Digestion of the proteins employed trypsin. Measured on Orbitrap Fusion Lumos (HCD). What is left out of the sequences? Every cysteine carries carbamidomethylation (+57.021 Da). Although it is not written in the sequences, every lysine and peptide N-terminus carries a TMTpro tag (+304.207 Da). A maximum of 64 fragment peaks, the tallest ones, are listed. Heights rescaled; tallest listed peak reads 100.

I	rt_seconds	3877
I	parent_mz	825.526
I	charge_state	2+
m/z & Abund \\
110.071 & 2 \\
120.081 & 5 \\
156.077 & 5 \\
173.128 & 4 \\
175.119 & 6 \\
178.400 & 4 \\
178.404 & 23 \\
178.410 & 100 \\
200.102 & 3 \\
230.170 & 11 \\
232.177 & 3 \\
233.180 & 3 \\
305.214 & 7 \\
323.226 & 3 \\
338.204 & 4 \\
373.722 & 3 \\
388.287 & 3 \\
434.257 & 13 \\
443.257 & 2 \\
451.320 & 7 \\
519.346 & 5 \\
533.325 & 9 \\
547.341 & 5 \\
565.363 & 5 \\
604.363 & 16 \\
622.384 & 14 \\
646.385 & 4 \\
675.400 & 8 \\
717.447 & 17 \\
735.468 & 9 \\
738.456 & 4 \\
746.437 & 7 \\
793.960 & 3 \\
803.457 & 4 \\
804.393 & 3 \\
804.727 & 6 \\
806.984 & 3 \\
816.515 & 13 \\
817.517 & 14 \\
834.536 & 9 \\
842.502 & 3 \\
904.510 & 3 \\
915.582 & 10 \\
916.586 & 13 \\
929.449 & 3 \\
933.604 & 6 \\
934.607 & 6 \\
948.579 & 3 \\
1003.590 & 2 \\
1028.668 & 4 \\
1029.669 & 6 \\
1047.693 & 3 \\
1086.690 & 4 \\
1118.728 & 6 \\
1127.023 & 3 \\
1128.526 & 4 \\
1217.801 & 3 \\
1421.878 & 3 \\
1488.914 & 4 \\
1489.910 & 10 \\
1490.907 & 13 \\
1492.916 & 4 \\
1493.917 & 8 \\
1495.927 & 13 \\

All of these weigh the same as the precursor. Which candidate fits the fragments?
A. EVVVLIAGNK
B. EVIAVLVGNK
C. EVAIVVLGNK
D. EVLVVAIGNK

C, i.e. EVAIVVLGNK. Matched ions (b and y): 6 for A, 10 for B, 13 for C and 8 for D.

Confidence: almost certain
Interpreted peaks: b4 717.447, b3 604.363, y5-NH3 817.517, y3 622.384, b1 434.257, y6-NH3 916.586, b5 816.515, b6 915.582, b2 533.325, y4 735.468, y5 834.536, intact tag 305.214, y1 451.320, y6 iso1 934.607, y7-NH3 1029.669, y6 933.604, y2 565.363, b7 1028.668